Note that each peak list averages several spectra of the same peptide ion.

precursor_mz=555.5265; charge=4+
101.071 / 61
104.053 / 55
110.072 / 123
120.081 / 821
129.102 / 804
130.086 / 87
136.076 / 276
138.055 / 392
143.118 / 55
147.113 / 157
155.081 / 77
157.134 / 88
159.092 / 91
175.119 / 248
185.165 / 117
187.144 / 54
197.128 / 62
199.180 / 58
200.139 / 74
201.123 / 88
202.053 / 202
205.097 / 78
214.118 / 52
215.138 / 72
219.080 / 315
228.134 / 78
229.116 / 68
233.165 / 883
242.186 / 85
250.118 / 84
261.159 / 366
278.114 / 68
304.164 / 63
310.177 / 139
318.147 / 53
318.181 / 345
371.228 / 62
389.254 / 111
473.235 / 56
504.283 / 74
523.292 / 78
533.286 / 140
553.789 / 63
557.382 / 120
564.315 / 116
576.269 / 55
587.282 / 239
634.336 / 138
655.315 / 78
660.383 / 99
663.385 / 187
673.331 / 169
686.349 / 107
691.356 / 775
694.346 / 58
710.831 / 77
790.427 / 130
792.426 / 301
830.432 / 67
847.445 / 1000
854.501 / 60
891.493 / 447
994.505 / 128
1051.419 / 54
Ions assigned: immonium Q = 101.071; immonium M = 104.053; immonium H = 110.072; immonium F = 120.081; y1-H2O = 129.102; y1-NH3 = 130.086; immonium Y = 136.076; y1 = 147.113; b2 = 242.186; y2 = 310.177; b3 = 371.228; y3 = 473.235; y4 = 587.282; y10-NH3++ = 655.315; y5 = 686.349; b11++ = 710.831
Candidate sequences:
* LKEVMEYHN(deam)FQLVNYYK - 99%
Formula: C104H151N23O29S | Calculated monoisotopic mass: 2218.0769 Da | Matched intensity: 28% | Backbone bonds with an ion: 8 of 16 | Organism: Escherichia coli

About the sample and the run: Organism(s): Escherichia coli. Precursors were fragmented using HCD.